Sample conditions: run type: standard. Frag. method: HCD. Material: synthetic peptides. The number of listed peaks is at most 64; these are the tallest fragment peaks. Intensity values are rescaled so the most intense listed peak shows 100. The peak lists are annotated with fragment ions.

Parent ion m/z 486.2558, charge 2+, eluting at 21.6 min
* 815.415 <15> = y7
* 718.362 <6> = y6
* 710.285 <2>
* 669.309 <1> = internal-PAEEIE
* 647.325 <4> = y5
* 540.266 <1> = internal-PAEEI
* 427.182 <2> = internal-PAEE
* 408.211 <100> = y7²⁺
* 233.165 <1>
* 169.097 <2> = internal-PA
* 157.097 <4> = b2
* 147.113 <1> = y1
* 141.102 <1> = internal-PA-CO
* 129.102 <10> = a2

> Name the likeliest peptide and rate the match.
GVPAEEIEK
Assignment confidence: high, 99%
Other possibilities: -

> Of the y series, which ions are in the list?
y1, y5, y6 and y7.